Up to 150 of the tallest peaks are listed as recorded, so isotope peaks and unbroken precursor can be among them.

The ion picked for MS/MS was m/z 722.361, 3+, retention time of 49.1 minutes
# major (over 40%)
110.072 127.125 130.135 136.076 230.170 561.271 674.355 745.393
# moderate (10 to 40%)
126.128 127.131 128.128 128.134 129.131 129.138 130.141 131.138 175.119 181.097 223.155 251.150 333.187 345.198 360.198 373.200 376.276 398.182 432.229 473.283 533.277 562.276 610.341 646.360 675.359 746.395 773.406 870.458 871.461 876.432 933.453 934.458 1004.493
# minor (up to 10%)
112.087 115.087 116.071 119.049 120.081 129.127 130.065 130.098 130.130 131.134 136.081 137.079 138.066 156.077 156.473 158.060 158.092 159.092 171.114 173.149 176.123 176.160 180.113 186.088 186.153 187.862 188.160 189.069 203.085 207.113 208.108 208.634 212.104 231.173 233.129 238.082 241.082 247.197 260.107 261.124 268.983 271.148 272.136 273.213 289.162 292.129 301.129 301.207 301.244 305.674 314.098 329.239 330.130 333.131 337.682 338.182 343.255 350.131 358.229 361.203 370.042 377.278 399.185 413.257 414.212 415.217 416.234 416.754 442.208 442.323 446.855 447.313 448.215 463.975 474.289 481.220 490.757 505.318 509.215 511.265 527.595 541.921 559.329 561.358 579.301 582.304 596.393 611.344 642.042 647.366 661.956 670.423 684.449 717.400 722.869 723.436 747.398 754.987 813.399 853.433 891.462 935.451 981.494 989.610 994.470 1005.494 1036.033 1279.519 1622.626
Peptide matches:
- [TMT6plex]-DSEIAMGAYQPYHLANR - 99%
PTMs: a TMT 6/10/11-plex tag on the N-terminus | Chemical formula: C92[13C]4H146N25[15N]O29S | Theoretical neutral mass: 2164.0574 Da | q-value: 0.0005 | Protein match: Phospholipase D (KIW84_058313, A0A9D4X3I6) | Taxon: Pisum sativum | Measured neutral mass: 2164.061 Da
Peak annotations:
m/z 110.072: H immonium
m/z 112.087: R-NH3 immonium
m/z 126.128: tag reporter
m/z 127.125: tag reporter
m/z 127.131: tag reporter
m/z 128.128: tag reporter
m/z 128.134: tag reporter
m/z 129.127: tag reporter
m/z 129.131: tag reporter
m/z 129.138: tag reporter
m/z 130.130: tag reporter
m/z 130.135: tag reporter
m/z 130.141: tag reporter
m/z 131.134: tag reporter
m/z 131.138: tag reporter
m/z 136.076: Y immonium
m/z 137.079: Y immonium iso1
m/z 158.092: y1-NH3
m/z 175.119: y1
m/z 176.123: y1 iso1
m/z 186.088: internal AN
m/z 189.069: internal MG
m/z 203.085: internal AM
m/z 223.155: internal HL-CO
m/z 230.170: intact tag
m/z 231.173: intact tag iso1
m/z 233.129: internal PY-CO
m/z 251.150: internal HL
m/z 260.107: internal AMG
m/z 261.124: internal PY
m/z 272.136: y2-NH3
m/z 289.162: y2
m/z 292.129: internal YQ
m/z 301.129: internal YH
m/z 305.674: y5(2+)
m/z 345.198: b1
m/z 360.198: y3
m/z 361.203: y3 iso1
m/z 398.182: internal PYH
m/z 399.185: internal PYH iso1
m/z 414.212: internal YHL
m/z 432.229: b2
m/z 473.283: y4
m/z 474.289: y4 iso1
m/z 511.265: internal PYHL
m/z 533.277: a3
m/z 561.271: b3
m/z 562.276: b3 iso1
m/z 582.304: internal PYHLA
m/z 610.341: y5
m/z 611.344: y5 iso1
m/z 646.360: a4
m/z 647.366: a4 iso1
m/z 674.355: b4
m/z 675.359: b4 iso1
m/z 717.400: a5
m/z 745.393: b5
m/z 746.395: b5 iso1
m/z 747.398: b5 iso2
m/z 773.406: y6
m/z 853.433: y7-NH3
m/z 870.458: y7
m/z 871.461: y7 iso1
m/z 876.432: b6
m/z 933.453: b7
m/z 934.458: b7 iso1
m/z 981.494: y8-NH3
m/z 1004.493: b8
m/z 1005.494: b8 iso1
Probably mixed in: [TMT6plex]-DAYFSAIDGTR/2 at m/z 722.87, with y3 333.187, b2 416.234, y4 448.215, b3 579.301, b5 813.399

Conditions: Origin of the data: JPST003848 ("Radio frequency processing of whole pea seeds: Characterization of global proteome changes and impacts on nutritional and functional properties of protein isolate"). organism=Lathyrus oleraceus subsp. oleraceus. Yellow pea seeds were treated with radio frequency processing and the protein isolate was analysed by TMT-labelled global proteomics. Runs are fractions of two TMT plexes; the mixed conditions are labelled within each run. Experimental condition: material: seed protein isolate. The peptides result from digestion with trypsin. The measurements used Q Exactive as the mass spectrometer and HCD for fragmentation.